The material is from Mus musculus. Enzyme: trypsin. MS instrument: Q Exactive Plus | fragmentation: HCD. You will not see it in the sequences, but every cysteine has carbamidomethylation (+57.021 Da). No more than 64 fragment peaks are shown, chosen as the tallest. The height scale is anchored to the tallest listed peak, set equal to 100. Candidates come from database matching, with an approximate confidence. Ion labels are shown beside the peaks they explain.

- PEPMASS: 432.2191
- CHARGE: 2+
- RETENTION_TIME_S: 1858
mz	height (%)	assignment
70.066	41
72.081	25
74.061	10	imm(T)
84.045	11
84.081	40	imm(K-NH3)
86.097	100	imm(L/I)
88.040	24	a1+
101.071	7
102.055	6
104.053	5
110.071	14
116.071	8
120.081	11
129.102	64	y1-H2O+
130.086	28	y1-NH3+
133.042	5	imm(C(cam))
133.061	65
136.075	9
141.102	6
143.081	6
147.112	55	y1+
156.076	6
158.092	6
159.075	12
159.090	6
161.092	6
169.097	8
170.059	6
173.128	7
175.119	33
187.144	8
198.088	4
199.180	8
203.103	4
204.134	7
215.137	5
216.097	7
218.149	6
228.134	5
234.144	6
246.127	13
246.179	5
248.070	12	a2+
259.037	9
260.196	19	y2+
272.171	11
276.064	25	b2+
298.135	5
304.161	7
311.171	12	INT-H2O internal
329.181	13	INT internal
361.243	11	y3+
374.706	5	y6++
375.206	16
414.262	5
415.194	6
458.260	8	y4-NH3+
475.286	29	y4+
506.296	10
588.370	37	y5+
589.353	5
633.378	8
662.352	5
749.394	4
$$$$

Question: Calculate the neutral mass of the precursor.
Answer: 862.424 Da [(m/z − 1.00728) × 2].

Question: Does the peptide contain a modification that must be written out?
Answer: Modifications to report: none.

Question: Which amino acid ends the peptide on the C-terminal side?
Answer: K, that is, lysine.

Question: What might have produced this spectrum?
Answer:
* DCINTIK - 0.99

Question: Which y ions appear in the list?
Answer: y1, y2, y3, y4, y5 and y6.

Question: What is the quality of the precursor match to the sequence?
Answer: Taking 432.2182 as the calculated m/z, the error equals +2.1 ppm.